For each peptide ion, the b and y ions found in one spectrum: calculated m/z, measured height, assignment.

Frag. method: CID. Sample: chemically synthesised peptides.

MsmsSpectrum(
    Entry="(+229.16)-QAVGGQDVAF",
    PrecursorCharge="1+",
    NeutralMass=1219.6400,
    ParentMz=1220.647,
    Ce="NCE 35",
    ms2={358.229: (50, "b1"), 429.266: (110, "b2"), 528.334: (200, "b3"), 585.356: (70, "b4"), 642.377: (50, "b5"), 770.436: (140, "b6"), 863.426: (10, "y9"), 885.463: (1000, "b7"), 984.531: (660, "b8"), 1055.568: (720, "b9")}
)

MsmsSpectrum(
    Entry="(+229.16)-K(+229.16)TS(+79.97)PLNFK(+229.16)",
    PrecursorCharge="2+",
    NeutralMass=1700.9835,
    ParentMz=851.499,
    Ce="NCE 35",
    ms2={375.739: (62, "y4++"), 376.276: (1000, "y1"), 507.765: (31, "y6++"), 523.344: (547, "y2"), 533.309: (109, "b5++"), 558.289: (844, "y7++"), 587.428: (406, "b1"), 590.331: (62, "b6++"), 637.387: (593, "y3"), 663.865: (281, "b7++"), 688.476: (828, "b2"), 750.471: (234, "y4"), 952.527: (47, "b4"), 1014.522: (62, "y6"), 1065.611: (156, "b5"), 1115.570: (156, "y7"), 1179.654: (203, "b6"), 1326.722: (141, "b7")}
)

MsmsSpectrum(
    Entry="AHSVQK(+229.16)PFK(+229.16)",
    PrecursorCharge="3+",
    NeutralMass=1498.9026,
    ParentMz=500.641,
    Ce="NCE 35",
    ms2={209.103: (190, "b2"), 262.176: (30, "y2++"), 296.135: (70, "b3"), 310.702: (20, "y3++"), 376.276: (220, "y1"), 395.204: (40, "b4"), 440.764: (650, "b6++"), 489.331: (850, "y4++"), 523.344: (70, "y2"), 553.360: (290, "y5++"), 562.824: (80, "b8++"), 602.895: (310, "y6++"), 620.397: (510, "y3"), 646.411: (1000, "y7++"), 714.940: (30, "y8++")}
)

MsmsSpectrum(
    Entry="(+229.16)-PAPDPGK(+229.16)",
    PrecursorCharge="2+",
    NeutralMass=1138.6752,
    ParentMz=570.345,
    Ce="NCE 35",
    ms2={371.718: (10, "y5++"), 376.276: (80, "y1"), 398.260: (170, "b2"), 495.313: (10, "b3"), 530.350: (1000, "y3"), 610.340: (840, "b4"), 742.430: (120, "y5"), 764.414: (10, "b6"), 813.467: (10, "y6")}
)

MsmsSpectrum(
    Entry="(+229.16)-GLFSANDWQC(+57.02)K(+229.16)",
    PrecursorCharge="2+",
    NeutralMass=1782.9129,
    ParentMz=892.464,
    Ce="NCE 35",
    ms2={376.276: (120, "y1"), 483.239: (110, "y5++"), 536.306: (210, "y2"), 634.376: (250, "b4"), 664.365: (110, "y3"), 692.829: (20, "y9++"), 705.413: (180, "b5"), 819.456: (140, "b6"), 850.444: (1000, "y4"), 934.483: (910, "b7"), 965.471: (110, "y5"), 1079.514: (170, "y6"), 1120.562: (80, "b8"), 1150.551: (220, "y7"), 1248.621: (80, "b9"), 1408.652: (40, "b10")}
)

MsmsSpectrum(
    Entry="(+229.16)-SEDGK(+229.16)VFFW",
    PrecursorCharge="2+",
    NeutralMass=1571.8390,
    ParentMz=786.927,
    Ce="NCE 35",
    ms2={317.202: (40, "b1"), 352.166: (20, "y2"), 446.245: (80, "b2"), 488.279: (160, "b5++"), 537.813: (400, "b6++"), 561.272: (830, "b3"), 611.348: (880, "b7++"), 618.293: (20, "b4"), 628.829: (30, "y8++"), 684.882: (1000, "b8++"), 955.560: (20, "y5"), 975.551: (40, "b5"), 1012.582: (770, "y6"), 1074.620: (50, "b6"), 1127.609: (90, "y7"), 1221.688: (30, "b7"), 1256.651: (40, "y8")}
)

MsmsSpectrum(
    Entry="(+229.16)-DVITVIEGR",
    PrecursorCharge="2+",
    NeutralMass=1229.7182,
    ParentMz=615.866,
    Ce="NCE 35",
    ms2={175.119: (20, "y1"), 232.140: (830, "y2"), 345.197: (560, "b1"), 361.183: (40, "y3"), 444.266: (360, "b2"), 474.267: (120, "y4"), 557.350: (400, "b3"), 573.336: (180, "y5"), 658.397: (310, "b4"), 674.383: (280, "y6"), 757.466: (600, "b5"), 787.467: (380, "y7"), 870.550: (480, "b6"), 886.536: (410, "y8"), 999.592: (1000, "b7"), 1056.614: (150, "b8")}
)

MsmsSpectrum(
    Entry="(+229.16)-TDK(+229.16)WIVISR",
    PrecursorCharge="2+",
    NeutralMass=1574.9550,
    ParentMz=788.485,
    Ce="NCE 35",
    ms2={262.151: (30, "y2"), 331.218: (50, "b1"), 375.235: (70, "y3"), 446.245: (330, "b2"), 474.303: (100, "y4"), 495.295: (110, "b4++"), 551.837: (320, "b5++"), 565.866: (1000, "y7++"), 587.388: (140, "y5"), 601.371: (590, "b6++"), 623.379: (100, "y8++"), 657.913: (330, "b7++"), 701.429: (260, "b8++"), 773.467: (150, "y6"), 803.503: (50, "b3"), 989.582: (110, "b4"), 1102.666: (140, "b5"), 1130.725: (400, "y7"), 1201.734: (140, "b6"), 1245.752: (70, "y8"), 1314.819: (90, "b7"), 1401.851: (160, "b8")}
)

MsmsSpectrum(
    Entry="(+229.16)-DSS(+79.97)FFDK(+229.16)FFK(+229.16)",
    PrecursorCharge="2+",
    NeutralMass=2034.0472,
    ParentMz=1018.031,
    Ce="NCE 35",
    ms2={345.197: (200, "b1"), 376.276: (240, "y1"), 432.229: (60, "b2"), 523.344: (120, "y2"), 571.852: (20, "y5++"), 599.228: (50, "b3"), 645.387: (40, "y6++"), 670.413: (130, "y3"), 683.328: (30, "b7++"), 718.921: (120, "y7++"), 746.296: (70, "b4"), 756.862: (70, "b8++"), 802.420: (50, "y8++"), 830.397: (1000, "b9++"), 845.936: (240, "y9++"), 893.364: (100, "b5"), 1008.391: (120, "b6"), 1027.670: (920, "y4"), 1142.697: (100, "y5"), 1289.766: (90, "y6"), 1365.649: (70, "b7"), 1436.834: (150, "y7"), 1512.718: (40, "b8"), 1659.786: (50, "b9"), 1690.865: (70, "y9")}
)

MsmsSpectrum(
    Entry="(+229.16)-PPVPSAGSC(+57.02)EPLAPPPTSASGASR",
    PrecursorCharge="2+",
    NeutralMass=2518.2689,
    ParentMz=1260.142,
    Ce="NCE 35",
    ms2={523.344: (120, "b3"), 635.311: (10, "y7"), 707.429: (20, "b5"), 778.466: (40, "b6"), 833.411: (50, "y9"), 835.488: (30, "b7"), 871.412: (30, "y18++"), 922.520: (20, "b8"), 930.464: (110, "y10"), 998.973: (10, "y21++"), 1027.517: (1000, "y11"), 1048.507: (10, "y22++"), 1082.550: (40, "b9"), 1098.554: (150, "y12"), 1211.593: (250, "b10"), 1308.646: (270, "b11"), 1421.730: (170, "b12"), 1437.733: (20, "y15"), 1492.767: (660, "b13"), 1589.819: (30, "b14"), 1597.764: (20, "y16"), 1684.796: (20, "y17"), 1741.817: (50, "y18"), 1812.854: (20, "y19"), 1899.886: (10, "y20"), 1996.939: (200, "y21")}
)

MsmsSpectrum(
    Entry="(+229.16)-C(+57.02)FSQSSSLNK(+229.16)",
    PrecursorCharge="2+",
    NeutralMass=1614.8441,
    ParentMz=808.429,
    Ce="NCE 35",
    ms2={376.276: (492, "y1"), 389.237: (31, "y5++"), 390.201: (400, "b1"), 490.319: (477, "y2"), 496.782: (15, "y7++"), 537.269: (308, "b2"), 540.298: (31, "y8++"), 603.403: (246, "y3"), 613.833: (31, "y9++"), 624.301: (261, "b3"), 690.435: (385, "y4"), 752.360: (539, "b4"), 777.467: (1000, "y5"), 839.392: (277, "b5"), 864.499: (600, "y6"), 926.424: (231, "b6"), 992.557: (277, "y7"), 1013.456: (292, "b7"), 1079.589: (539, "y8"), 1126.540: (215, "b8"), 1226.658: (492, "y9"), 1240.583: (431, "b9")}
)

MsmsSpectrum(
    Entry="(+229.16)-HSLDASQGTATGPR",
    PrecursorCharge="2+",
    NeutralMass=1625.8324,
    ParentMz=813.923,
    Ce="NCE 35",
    ms2={272.172: (20, "y2"), 329.193: (20, "y3"), 367.229: (130, "b1"), 430.241: (20, "y4"), 454.261: (130, "b2"), 501.278: (30, "y5"), 567.345: (90, "b3"), 587.297: (20, "y12++"), 602.326: (30, "y6"), 649.831: (10, "b11++"), 659.347: (90, "y7"), 678.341: (10, "b12++"), 682.372: (1000, "b4"), 726.868: (40, "b13++"), 753.409: (100, "b5"), 787.406: (70, "y8"), 840.441: (20, "b6"), 874.438: (130, "y9"), 945.475: (890, "y10"), 968.500: (80, "b7"), 1025.521: (40, "b8"), 1060.502: (190, "y11"), 1126.569: (20, "b9"), 1173.586: (190, "y12"), 1197.606: (20, "b10"), 1260.618: (450, "y13"), 1298.654: (40, "b11"), 1355.675: (20, "b12"), 1452.728: (30, "b13")}
)

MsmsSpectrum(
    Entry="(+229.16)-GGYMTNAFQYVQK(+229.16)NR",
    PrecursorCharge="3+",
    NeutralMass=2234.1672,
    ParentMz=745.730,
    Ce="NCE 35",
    ms2={287.192: (70, "b1"), 289.162: (60, "y2"), 323.714: (30, "y3++"), 344.213: (110, "b2"), 387.743: (70, "y4++"), 437.277: (80, "y5++"), 507.276: (480, "b3"), 518.809: (130, "y6++"), 582.838: (150, "y7++"), 638.317: (650, "b4"), 646.420: (180, "y3"), 656.372: (290, "y8++"), 691.891: (110, "y9++"), 739.365: (10, "b5"), 748.912: (50, "y10++"), 774.478: (410, "y4"), 799.436: (310, "y11++"), 853.408: (530, "b6"), 864.956: (390, "y12++"), 873.547: (400, "y5"), 924.445: (1000, "b7"), 946.488: (180, "y13++"), 974.014: (320, "b13++"), 974.999: (440, "y14++"), 1031.035: (840, "b14++"), 1036.610: (520, "y6"), 1071.513: (390, "b8"), 1164.669: (260, "y7"), 1199.572: (280, "b9"), 1311.737: (140, "y8"), 1362.635: (100, "b10"), 1382.774: (50, "y9"), 1461.703: (70, "b11"), 1496.817: (30, "y10"), 1589.762: (30, "b12"), 1597.865: (20, "y11")}
)

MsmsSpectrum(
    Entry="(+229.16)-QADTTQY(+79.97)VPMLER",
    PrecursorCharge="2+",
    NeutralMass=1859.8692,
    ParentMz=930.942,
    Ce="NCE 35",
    ms2={304.162: (30, "y2"), 358.229: (220, "b1"), 417.246: (170, "y3"), 429.266: (140, "b2"), 544.293: (990, "b3"), 548.286: (30, "y4"), 558.251: (20, "y8++"), 608.776: (20, "y9++"), 645.339: (1000, "y5"), 716.813: (10, "y11++"), 744.407: (170, "y6"), 746.388: (90, "b5"), 874.447: (170, "b6"), 987.437: (130, "y7"), 1115.495: (20, "y8"), 1117.476: (210, "b7"), 1216.545: (780, "y9"), 1313.598: (10, "b9"), 1317.591: (670, "y10"), 1432.618: (130, "y11"), 1444.638: (130, "b10"), 1503.655: (160, "y12"), 1557.722: (40, "b11"), 1686.765: (120, "b12")}
)